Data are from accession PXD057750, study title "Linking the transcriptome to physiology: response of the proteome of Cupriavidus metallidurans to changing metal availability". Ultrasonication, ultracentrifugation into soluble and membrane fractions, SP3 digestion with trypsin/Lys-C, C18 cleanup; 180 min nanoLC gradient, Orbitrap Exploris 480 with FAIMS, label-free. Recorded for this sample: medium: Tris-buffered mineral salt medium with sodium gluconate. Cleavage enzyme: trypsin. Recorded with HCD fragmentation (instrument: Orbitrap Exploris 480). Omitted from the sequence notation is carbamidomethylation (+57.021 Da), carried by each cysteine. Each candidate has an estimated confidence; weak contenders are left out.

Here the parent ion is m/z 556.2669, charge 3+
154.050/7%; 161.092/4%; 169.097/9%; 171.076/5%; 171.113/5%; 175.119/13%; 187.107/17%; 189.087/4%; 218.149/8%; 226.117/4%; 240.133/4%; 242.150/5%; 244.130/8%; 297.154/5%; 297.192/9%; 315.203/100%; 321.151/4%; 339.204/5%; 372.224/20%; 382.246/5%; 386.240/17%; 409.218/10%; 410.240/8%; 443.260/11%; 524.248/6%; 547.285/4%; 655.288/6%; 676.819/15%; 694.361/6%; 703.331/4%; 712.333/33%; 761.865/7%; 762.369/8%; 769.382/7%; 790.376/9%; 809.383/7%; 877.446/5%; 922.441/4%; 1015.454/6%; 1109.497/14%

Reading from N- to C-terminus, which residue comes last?
R, arginine.

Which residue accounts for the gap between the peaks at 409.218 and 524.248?
Gap 115.030: aspartate (D), residue mass 115.027.

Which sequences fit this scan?
SGVASRPIEDMDAYR [0.99]

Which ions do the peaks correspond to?
y1 at 175.119 | y3 at 409.218 | y4 at 524.248 | y5 at 655.288 | y9 at 1109.497 | y11++ at 676.819 | y12++ at 712.333 | y13++ at 761.865 | y14++ at 790.376 | b3 at 244.130 | y2-NH3 at 321.151 | y12-H2O++ at 703.331 | b3-H2O at 226.117 | b4-H2O at 297.154 | y13++ isotope at 762.369